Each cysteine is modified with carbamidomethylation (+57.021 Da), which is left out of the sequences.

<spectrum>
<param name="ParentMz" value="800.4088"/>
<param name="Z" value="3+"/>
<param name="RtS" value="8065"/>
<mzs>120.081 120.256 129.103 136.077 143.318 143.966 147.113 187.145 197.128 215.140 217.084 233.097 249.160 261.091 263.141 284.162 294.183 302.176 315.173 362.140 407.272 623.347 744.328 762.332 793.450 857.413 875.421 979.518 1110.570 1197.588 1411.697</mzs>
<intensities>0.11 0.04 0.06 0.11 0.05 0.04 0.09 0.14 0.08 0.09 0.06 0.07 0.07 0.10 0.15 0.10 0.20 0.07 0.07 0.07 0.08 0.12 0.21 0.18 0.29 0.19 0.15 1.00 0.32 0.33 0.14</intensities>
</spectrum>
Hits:
#1 METVETAIITISMGEGISEIFK (almost certain)
Monoisotopic mass: 2398.2012 Da
Mass error: +1.4 ppm
Cleavages seen: 12 of 21
Source protein: Uncharacterized protein SAV1226 (SAV1226, Q99UP2)
Order taken from the database: M1-E2, V4-A7, I9-I11, G14-E15, G16-I17, S18-E19
Peak identities: Imm-F at 120.081, y1-H2O at 129.103, y1 at 147.113, int. IT-CO at 187.145, int. IT-H2O at 197.128, int. IT at 215.140, int. SE at 217.084, a2 at 233.097, b2 at 261.091, y2 at 294.183, b3 at 362.140, y3 at 407.272, y5 at 623.347, b7-H2O at 744.328, b7 at 762.332, y7 at 793.450, b8-H2O at 857.413, b8 at 875.421, y9 at 979.518, y10 at 1110.570, y11 at 1197.588

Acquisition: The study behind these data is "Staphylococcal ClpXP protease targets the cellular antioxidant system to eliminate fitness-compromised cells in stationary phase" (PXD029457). Material from Staphylococcus aureus was analysed. Peptides were generated by digestion with trypsin. Run on Orbitrap Fusion Lumos.